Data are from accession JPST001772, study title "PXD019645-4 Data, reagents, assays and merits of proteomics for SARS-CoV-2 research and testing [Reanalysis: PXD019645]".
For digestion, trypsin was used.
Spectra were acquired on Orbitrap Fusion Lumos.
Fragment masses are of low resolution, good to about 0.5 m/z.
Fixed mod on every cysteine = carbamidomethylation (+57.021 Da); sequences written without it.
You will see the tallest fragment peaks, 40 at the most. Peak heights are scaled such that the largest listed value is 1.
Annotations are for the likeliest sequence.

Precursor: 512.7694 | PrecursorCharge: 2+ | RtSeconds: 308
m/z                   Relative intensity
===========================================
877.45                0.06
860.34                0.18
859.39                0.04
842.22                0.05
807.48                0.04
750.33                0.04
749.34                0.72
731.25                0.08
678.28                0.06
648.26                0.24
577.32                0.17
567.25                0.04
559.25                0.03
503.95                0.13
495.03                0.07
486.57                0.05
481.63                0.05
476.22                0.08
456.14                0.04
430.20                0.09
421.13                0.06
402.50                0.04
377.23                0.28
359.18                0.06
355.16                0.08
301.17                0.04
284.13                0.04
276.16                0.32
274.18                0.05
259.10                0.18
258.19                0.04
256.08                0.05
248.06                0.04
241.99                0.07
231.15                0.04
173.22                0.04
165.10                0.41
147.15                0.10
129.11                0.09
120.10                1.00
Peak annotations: y1+ 147.15; y3+ 377.23; y6+ 749.34; b5+ 648.26; y1-H2O+ 129.11; y3-H2O+ 359.18; b7-H2O+ 860.34; b2-NH3+ or y2-NH3+ 259.10; y2+ or b2+ 276.16; precursor-H2O++ 503.95; immonium F 120.10; y6+ isotope 750.33
Candidate sequences:
* KFDKETEK, medium
* FKESEKEK, very low
More than one sequence is compatible with the scan.